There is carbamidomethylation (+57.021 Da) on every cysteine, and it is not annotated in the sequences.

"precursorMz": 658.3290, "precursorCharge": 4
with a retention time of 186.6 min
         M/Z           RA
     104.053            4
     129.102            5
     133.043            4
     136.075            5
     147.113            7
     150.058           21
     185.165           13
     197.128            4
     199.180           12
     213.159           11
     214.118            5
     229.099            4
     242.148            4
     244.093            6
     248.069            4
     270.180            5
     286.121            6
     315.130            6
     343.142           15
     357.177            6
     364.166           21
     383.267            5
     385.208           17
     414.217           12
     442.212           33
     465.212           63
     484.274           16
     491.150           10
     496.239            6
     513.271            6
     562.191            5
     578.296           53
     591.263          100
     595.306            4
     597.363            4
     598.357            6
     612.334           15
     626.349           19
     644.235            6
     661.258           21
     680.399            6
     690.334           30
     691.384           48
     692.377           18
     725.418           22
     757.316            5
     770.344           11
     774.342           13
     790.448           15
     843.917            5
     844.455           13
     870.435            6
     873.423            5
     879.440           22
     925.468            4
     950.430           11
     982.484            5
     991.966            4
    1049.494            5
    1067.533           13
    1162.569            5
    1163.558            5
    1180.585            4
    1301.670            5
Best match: CSNEAVLVATFHPTDPTVLITCGK
Confidence: confident
Not ruled out: none close
Calculated monoisotopic mass: 2629.2880 Da | Mass error: -0.4 ppm | Explained intensity: 39% | Neutral mass: 2629.287 Da | Residues the ladder does not order: C1-S2, N3-E4, T10-H12, P13-T17, C22-G23
What each peak is: 129.102 [y1-H2O], 133.043 [a1], 147.113 [y1], 248.069 [b2], 315.130 [NEA internal], 364.166 [y3], 383.267 [AVLV internal], 465.212 [y4], 491.150 [b4], 562.191 [b5], 578.296 [y5], 644.235 [b6-NH3], 661.258 [b6], 691.384 [y6], 757.316 [b7-NH3], 774.342 [b7], 790.448 [y7], 843.917 [y15 2+], 870.435 [y16-H2O 2+], 873.423 [b8], 879.440 [y16 2+], 1301.670 [y12]

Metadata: Sample species: Homo sapiens. Sample conditions: material: colorectal tissue, microdissected cells (FFPE); clinical group: adenoma. Protease used: trypsin. The data were collected using HCD fragmentation.